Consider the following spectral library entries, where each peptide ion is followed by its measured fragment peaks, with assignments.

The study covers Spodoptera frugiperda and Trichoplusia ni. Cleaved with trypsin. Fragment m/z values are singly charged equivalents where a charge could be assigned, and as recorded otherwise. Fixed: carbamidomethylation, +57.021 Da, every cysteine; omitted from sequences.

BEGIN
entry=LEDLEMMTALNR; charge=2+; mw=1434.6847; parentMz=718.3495
(120.081,2)
(129.102,1)
(173.128,1)
(175.119,8) = y1
(201.124,11) = int(DL-CO)
(215.139,34) = a2
(225.124,1) = b2-H2O
(227.066,1) = int(ED-H2O)
(229.119,6) = int(DL)
(243.134,29) = b2
(244.166,8)
(245.077,7) = int(ED)
(246.109,2)
(272.135,3) = y2-NH3
(286.178,1) = int(TAL)
(289.162,7) = y2
(330.169,1) = a3
(340.151,4) = b3-H2O
(358.161,70) = b3
(374.171,6)
(385.218,2) = y3-NH3
(393.142,2)
(396.177,2)
(402.246,7) = y3
(442.182,2)
(443.249,8) = a4
(469.191,4)
(471.247,4) = b4
(473.283,16) = y4
(478.267,1)
(487.203,6) = int(EDLE)
(489.199,4) = int(DLEM)
(555.267,2)
(572.295,1) = a5
(573.292,2)
(574.332,37) = y5
(600.287,3) = b5
(618.246,2)
(638.304,3)
(686.375,1)
(687.366,2) = y6-H2O
(688.353,2)
(705.372,55) = y6
(715.404,2)
(816.450,4)
(818.431,4)
(819.389,3) = y7-NH3
(836.412,100) = y7
(929.532,7)
(931.525,2)
(947.443,12) = y8-H2O
(965.455,99) = y8
(1042.598,1)
(1043.614,1)
(1078.539,35) = y9
(1175.558,3) = y10-H2O
(1176.538,6) = y10-NH3
(1193.566,98) = y10
(1304.596,7) = y11-H2O
(1322.612,16) = y11
END
Probability: 99%

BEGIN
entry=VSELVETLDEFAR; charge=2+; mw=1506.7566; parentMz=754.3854
(120.080,3) = immonium F
(129.103,1)
(159.113,4) = a2
(169.098,8) = b2-H2O
(175.119,6) = y1
(178.211,4)
(185.092,5)
(185.164,4) = int(LV-CO)
(187.108,7) = b2
(199.072,2) = int(SE-H2O)
(201.124,2) = int(VE-CO)
(213.087,19)
(213.159,2) = int(LV)
(215.139,5) = int(TL)
(217.082,8) = int(SE)
(229.118,3) = int(VE)
(243.134,5) = int(EL)
(246.157,1) = y2
(266.150,3)
(270.148,1)
(284.161,4)
(298.140,27) = b3-H2O
(312.156,8) = int(SEL-H2O)
(316.151,17) = b3
(330.167,15) = int(SEL)
(342.203,2) = int(ELV)
(381.178,6)
(383.232,1)
(393.225,6) = y3
(399.188,4)
(401.241,7) = a4
(411.224,3) = b4-H2O
(429.234,17) = b4
(483.283,1)
(494.263,1)
(508.315,1)
(522.267,14) = y4
(528.301,1) = b5
(560.113,1)
(623.347,1)
(627.301,3)
(637.295,14) = y5
(706.384,1)
(718.365,1)
(750.380,17) = y6
(819.465,2)
(851.428,43) = y7
(934.483,3)
(962.460,14) = y8-H2O
(980.469,100) = y8
(998.485,4)
(1047.573,2)
(1061.531,5) = y9-H2O
(1079.537,78) = y9
(1111.578,2)
(1134.612,9)
(1192.625,27) = y10
(1198.603,8)
(1303.653,1) = y11-H2O
(1321.672,5) = y11
(1322.659,2)
(1323.680,1)
(1408.714,4)
(1409.698,3)
END
Probability: 99%

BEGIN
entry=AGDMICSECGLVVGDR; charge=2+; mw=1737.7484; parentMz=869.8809
(171.122,1)
(175.119,9) = y1
(178.211,10)
(212.101,1)
(217.135,3) = int(MI-CO)
(225.895,2)
(227.479,2)
(242.151,2)
(244.093,38) = b3
(245.130,2) = int(MI)
(247.074,2) = int(DM)
(251.122,5)
(262.213,2)
(279.115,12)
(299.135,25)
(304.096,4) = int(GDM)
(312.154,3)
(347.131,3)
(347.168,9) = y3
(357.180,2)
(375.134,11) = b4
(418.242,19)
(442.218,2)
(446.235,12) = y4
(453.233,4)
(458.224,12)
(460.225,7) = a5
(488.220,2) = b5
(545.306,9) = y5
(558.323,2)
(559.330,2)
(654.807,2)
(713.300,3)
(715.410,7) = y7
(769.428,2)
(770.426,6)
(841.392,2)
(875.438,19) = y8
(986.492,2)
(1004.476,10) = y9
(1091.515,34) = y10
(1092.537,11)
(1115.542,3)
(1160.519,2)
(1216.602,5)
(1234.532,7)
(1251.544,100) = y11
(1327.656,2)
(1364.634,25) = y12
END
Probability: 99%

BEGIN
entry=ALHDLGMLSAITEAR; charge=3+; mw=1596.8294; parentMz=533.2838
(120.354,5)
(125.289,5)
(129.102,6)
(157.131,7) = a2
(175.120,9) = y1
(208.668,7)
(221.085,9)
(239.095,28)
(246.158,15) = y2
(269.818,7)
(375.147,8)
(375.202,13) = y3
(382.608,7)
(476.246,100) = y4
(497.680,8)
(527.293,9)
(550.296,11) = b5
(589.331,48) = y5
(607.330,22) = b6
(660.369,35) = y6
(738.365,73) = b7
(747.401,71) = y7
END
Probability: 99%

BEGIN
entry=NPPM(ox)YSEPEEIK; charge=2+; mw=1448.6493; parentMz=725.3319
(120.081,6)
(125.069,5)
(126.419,5)
(147.113,28) = y1
(162.211,6)
(167.055,11)
(167.081,7)
(168.751,8)
(184.108,48) = a2
(201.364,7)
(212.104,16) = b2
(227.098,8)
(239.094,16)
(260.197,9) = y2
(288.201,11)
(292.128,10) = b3-NH3
(299.062,100)
(341.219,13)
(355.070,27)
(356.145,14) = int(EPE)
(359.029,53)
(415.037,27)
(588.288,10)
(615.334,44) = y5
(619.786,38) = y10++
(676.304,14)
(708.321,14)
(831.406,16) = y7
(994.473,61) = y8
(1036.528,9)
(1077.476,10)
(1141.500,10) = y9
(1174.566,45) = y10-CH4SO
(1238.561,92) = y10
(1271.611,47) = y11-CH4SO
(1335.620,96) = y11
END
Probability: 99%